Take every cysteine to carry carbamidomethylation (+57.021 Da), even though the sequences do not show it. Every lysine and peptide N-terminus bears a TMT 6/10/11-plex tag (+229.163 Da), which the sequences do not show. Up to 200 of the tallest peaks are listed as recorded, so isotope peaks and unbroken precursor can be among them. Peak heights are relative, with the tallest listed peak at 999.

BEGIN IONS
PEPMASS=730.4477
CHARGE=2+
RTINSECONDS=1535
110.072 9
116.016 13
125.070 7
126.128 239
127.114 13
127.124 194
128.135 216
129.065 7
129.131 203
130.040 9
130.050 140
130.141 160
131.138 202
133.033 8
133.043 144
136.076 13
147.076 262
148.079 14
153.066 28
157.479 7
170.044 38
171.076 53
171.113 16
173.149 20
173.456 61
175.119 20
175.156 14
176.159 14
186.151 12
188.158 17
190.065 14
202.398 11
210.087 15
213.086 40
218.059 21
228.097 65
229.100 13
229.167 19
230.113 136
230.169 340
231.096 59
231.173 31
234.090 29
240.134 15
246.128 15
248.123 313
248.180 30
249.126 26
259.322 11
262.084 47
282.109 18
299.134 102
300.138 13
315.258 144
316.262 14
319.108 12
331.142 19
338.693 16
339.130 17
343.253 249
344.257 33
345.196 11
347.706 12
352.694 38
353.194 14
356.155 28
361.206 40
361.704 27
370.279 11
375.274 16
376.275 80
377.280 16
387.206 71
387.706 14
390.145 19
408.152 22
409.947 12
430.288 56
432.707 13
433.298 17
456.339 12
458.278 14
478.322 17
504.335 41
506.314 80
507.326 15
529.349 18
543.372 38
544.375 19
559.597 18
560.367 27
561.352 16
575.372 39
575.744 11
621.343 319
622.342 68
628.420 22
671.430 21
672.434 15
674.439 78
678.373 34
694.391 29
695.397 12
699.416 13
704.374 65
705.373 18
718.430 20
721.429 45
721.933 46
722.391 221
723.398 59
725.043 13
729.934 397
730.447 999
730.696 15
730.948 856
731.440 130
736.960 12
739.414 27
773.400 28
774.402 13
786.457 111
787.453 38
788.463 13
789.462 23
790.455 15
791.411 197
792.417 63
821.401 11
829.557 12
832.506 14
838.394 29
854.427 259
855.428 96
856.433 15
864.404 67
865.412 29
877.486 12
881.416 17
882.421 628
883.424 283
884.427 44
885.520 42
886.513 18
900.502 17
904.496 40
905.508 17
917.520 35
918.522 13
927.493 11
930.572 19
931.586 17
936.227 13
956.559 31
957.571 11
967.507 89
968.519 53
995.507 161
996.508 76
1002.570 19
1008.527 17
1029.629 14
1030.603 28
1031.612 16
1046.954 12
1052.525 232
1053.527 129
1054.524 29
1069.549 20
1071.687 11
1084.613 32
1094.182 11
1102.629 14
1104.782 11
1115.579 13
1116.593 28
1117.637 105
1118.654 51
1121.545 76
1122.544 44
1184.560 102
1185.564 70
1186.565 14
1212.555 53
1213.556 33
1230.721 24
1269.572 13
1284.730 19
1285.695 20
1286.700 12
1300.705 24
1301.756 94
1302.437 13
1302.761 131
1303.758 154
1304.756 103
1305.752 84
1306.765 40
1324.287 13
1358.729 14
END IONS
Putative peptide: ISLQDVAQK
Confidence in the match: 99%
Mods: only the fixed ones
Precursor error: -0.2 ppm
Intensity explained: 37%
Cleavages seen: 8 of 8
Annotation: 126.128 reporter, 127.124 reporter, 128.135 reporter, 129.131 reporter, 130.141 reporter, 131.138 reporter, 230.169 intact tag, 231.173 intact tag iso1, 315.258 a1, 316.262 a1 iso1, 343.253 b1, 344.257 b1 iso1, 376.275 y1, 377.280 y1 iso1, 430.288 b2, 504.335 y2, 543.372 b3, 544.375 b3 iso1, 575.372 y3, 671.430 b4, 672.434 b4 iso1, 674.439 y4, 721.429 precursor-H2O(2+), 721.933 precursor-NH3(2+), 730.447 precursor(2+), 730.948 precursor(2+) iso1, 786.457 b5, 789.462 y5, 885.520 b6, 900.502 y6-NH3, 917.520 y6, 918.522 y6 iso1, 956.559 b7, 1030.603 y7, 1031.612 y7 iso1, 1084.613 b8, 1117.637 y8

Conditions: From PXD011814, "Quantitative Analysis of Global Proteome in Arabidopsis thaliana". Sample origin: Arabidopsis thaliana. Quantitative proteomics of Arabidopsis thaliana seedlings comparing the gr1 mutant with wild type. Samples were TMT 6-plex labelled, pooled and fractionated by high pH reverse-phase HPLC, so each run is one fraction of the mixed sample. Cleaved with trypsin. Spectra were acquired by HCD fragmentation; the instrument was Q Exactive.